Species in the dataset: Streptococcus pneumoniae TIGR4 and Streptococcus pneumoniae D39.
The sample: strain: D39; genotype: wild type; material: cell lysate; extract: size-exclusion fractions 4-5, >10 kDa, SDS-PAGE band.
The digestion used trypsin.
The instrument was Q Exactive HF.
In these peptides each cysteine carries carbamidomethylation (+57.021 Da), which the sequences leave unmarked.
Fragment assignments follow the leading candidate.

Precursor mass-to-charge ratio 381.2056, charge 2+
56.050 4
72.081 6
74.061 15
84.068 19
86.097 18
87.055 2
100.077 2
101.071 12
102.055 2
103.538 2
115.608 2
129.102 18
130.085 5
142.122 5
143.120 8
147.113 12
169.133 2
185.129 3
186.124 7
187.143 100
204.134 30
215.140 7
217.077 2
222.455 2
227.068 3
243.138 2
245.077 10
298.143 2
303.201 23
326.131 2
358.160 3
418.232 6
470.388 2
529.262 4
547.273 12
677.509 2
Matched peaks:
immonium V 72.081
a1 74.061
immonium L/I 86.097
immonium E 102.055
y1-H2O 129.102
y1-NH3 130.085
y1 147.113
y2-H2O 186.124
a2 187.143
y2 204.134
b2 215.140
int(ED-H2O) 227.068
int(ED) 245.077
y3 303.201
int(LED) 358.160
y4 418.232
y5-H2O 529.262
y5 547.273
Peptide: TLEDVGK (99%)
Modifications: none | Elemental formula: C32H56N8O13 | Matched intensity: 79% | Bond coverage: 5 of 6 | Species: Streptococcus pneumoniae